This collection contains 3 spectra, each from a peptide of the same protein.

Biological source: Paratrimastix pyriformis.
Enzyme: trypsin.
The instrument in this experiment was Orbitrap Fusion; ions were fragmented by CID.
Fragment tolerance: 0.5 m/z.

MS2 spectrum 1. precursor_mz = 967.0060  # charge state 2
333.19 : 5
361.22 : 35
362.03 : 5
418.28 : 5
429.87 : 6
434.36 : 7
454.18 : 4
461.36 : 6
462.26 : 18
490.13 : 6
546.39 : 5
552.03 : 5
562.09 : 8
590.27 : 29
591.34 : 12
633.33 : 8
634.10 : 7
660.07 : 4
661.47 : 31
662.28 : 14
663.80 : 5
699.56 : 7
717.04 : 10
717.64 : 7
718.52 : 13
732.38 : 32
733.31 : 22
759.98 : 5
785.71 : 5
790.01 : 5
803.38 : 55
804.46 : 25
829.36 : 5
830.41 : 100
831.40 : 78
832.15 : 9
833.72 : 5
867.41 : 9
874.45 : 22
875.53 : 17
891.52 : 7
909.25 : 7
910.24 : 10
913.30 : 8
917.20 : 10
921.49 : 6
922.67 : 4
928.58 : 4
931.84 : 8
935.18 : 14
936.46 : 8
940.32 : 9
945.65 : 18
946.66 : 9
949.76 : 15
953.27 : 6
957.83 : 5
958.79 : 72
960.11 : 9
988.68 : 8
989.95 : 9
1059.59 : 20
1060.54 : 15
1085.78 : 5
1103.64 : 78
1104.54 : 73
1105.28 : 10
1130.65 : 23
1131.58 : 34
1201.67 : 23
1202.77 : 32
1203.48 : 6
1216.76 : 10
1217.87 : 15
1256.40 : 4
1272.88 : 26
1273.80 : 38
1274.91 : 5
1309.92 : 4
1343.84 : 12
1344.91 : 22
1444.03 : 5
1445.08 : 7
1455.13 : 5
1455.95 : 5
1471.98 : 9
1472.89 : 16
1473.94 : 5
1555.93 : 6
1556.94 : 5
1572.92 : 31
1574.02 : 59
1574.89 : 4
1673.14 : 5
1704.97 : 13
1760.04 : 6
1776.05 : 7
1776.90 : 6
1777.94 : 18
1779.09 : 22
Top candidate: [+229.1629]-MTQAAAANDLGGIEVSR [99%]
Peak identities:
m/z 333.19: a_1
m/z 361.22: y_3 or b_1
m/z 434.36: a_2
m/z 462.26: b_2
m/z 490.13: y_4
m/z 590.27: b_3
m/z 591.34: b_3 iso1
m/z 633.33: a_4
m/z 661.47: b_4
m/z 662.28: b_4 iso1
m/z 699.56: y_7-H2O
m/z 717.64: y_7
m/z 732.38: b_5
m/z 803.38: b_6
m/z 804.46: b_6 iso1
m/z 830.41: y_8
m/z 874.45: b_7
m/z 928.58: y_9-NH3
m/z 945.65: y_9
m/z 946.66: y_9 iso1
m/z 988.68: b_8
m/z 1059.59: y_10
m/z 1060.54: y_10 iso1
m/z 1103.64: b_9
m/z 1130.65: y_11
m/z 1201.67: y_12
m/z 1216.76: b_10
m/z 1272.88: y_13
m/z 1273.80: b_11
m/z 1274.91: b_11 iso1
m/z 1343.84: y_14
m/z 1471.98: y_15
m/z 1572.92: y_16

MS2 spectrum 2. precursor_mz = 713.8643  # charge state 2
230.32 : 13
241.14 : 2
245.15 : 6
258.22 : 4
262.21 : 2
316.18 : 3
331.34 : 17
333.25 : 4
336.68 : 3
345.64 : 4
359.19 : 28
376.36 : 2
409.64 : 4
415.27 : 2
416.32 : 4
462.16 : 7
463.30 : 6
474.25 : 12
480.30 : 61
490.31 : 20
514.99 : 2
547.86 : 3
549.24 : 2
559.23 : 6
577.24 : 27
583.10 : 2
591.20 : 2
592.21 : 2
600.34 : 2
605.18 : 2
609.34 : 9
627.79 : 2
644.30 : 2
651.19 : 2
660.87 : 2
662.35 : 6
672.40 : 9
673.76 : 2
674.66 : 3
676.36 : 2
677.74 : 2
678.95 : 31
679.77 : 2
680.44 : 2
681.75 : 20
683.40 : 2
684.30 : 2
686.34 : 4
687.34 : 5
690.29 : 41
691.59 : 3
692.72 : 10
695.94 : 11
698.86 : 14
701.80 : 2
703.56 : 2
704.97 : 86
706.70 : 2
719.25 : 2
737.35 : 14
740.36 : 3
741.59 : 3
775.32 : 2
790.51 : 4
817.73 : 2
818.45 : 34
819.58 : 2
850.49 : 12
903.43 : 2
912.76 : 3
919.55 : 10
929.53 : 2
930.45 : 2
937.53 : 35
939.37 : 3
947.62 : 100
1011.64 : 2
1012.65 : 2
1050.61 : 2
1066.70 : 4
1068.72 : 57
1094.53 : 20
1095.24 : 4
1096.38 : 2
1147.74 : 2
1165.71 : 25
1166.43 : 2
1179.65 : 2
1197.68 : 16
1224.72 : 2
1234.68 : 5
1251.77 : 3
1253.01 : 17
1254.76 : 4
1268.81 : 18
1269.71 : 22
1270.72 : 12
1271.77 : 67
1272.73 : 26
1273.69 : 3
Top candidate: [+229.1629]-EMSIQEFASR [99%]
Peak identities:
m/z 245.15: y_2-NH3
m/z 316.18: y_3-NH3
m/z 331.34: a_1
m/z 333.25: y_3
m/z 359.19: b_1
m/z 480.30: y_4
m/z 490.31: b_2
m/z 549.24: a_3
m/z 559.23: b_3-H2O
m/z 577.24: b_3
m/z 609.34: y_5
m/z 662.35: a_4
m/z 672.40: b_4-H2O
m/z 690.29: b_4
m/z 704.97: precursor-H2O 2+
m/z 719.25: y_6-H2O
m/z 737.35: y_6
m/z 790.51: a_5
m/z 818.45: b_5
m/z 819.58: b_5 iso1
m/z 850.49: y_7
m/z 919.55: y_8-H2O or a_6
m/z 929.53: b_6-H2O
m/z 937.53: y_8
m/z 947.62: b_6
m/z 1050.61: y_9-H2O
m/z 1068.72: y_9
m/z 1094.53: b_7
m/z 1165.71: b_8
m/z 1234.68: b_9-H2O

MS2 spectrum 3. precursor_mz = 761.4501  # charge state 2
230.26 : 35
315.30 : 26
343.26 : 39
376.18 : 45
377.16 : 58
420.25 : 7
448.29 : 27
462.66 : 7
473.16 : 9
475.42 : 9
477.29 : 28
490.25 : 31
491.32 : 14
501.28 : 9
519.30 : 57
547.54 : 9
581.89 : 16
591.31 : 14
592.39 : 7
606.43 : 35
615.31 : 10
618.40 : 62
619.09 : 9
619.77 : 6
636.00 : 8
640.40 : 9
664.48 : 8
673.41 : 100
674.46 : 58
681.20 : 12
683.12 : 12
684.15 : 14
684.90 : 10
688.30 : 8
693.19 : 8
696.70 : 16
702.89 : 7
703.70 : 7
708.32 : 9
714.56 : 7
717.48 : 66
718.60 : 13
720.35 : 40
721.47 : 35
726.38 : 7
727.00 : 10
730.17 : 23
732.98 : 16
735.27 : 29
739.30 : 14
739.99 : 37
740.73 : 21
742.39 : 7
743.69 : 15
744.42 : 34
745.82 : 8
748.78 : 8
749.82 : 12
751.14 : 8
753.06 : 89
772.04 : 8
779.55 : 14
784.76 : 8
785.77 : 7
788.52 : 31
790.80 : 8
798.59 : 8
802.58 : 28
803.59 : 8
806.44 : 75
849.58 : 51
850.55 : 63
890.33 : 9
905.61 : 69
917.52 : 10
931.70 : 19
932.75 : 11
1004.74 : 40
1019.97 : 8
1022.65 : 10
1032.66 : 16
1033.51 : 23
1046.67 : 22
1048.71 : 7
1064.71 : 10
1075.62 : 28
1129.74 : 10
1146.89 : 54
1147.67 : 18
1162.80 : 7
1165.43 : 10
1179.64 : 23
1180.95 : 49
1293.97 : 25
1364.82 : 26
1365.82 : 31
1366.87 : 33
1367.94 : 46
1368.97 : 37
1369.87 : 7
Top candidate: [+229.1629]-IFTEEPTVK[+229.1629] [99%]
Peak identities:
m/z 315.30: a_1
m/z 343.26: b_1
m/z 376.18: y_1
m/z 475.42: y_2
m/z 490.25: b_2
m/z 491.32: b_2 iso1
m/z 591.31: b_3
m/z 673.41: y_4
m/z 674.46: y_4 iso1
m/z 720.35: b_4
m/z 802.58: y_5
m/z 803.59: y_5 iso1
m/z 849.58: b_5
m/z 931.70: y_6
m/z 932.75: y_6 iso1
m/z 1032.66: y_7
m/z 1162.80: y_8-NH3
m/z 1179.64: y_8

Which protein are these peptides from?
Glucosamine-6-phosphate deaminase (PAPYR_5649, A0ABQ8UHG3).

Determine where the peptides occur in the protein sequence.
MTQAAAANDLGGIEVSR (249-265), IFTEEPTVK (638-646), EMSIQEFASR (802-811).

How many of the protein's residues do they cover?
Coverage by residue: 36 of 822 (4%).